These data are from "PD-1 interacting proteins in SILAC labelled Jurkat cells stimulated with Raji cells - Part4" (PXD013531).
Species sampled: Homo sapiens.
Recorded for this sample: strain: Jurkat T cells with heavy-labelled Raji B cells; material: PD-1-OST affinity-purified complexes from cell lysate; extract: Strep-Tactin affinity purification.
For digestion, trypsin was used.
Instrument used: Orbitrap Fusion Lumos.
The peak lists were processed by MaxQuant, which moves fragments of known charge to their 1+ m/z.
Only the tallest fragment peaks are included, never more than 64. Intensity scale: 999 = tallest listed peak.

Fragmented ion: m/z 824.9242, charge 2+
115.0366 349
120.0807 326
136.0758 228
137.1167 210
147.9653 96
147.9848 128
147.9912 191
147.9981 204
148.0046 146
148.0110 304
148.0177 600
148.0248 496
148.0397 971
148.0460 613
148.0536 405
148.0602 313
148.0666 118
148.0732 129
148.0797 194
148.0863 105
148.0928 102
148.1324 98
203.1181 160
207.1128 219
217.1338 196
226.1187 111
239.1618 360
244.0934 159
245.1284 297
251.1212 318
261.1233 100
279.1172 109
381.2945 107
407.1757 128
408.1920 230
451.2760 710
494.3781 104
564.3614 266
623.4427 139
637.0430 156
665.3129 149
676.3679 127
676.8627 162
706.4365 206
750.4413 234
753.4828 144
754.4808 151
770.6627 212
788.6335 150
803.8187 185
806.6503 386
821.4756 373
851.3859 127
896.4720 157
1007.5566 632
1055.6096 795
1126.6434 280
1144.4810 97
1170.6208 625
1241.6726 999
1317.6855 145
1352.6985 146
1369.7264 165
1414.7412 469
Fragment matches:
  451.2760 y4
  564.3614 y5
  750.4413 y6
  821.4756 y7
  1007.5566 y8
  1170.6208 y9
  1317.6855 y10
  1414.7412 y11
  137.1167 y1-H2O
  207.1128 a2
  408.1920 int. YPF
  665.3129 int. PFYWA
  851.3859 int. PFYWAW
  120.0807 imm(F)
  136.0758 imm(Y)
Leading candidate: AYPFYWAWLPQAK(+8.01) - 99%
Intensity explained: 29%
Bond coverage: 8 of 12
Species: Homo sapiens
Precursor neutral mass: 1647.834 Da
Order taken from the database: A1-Y2, P10-K13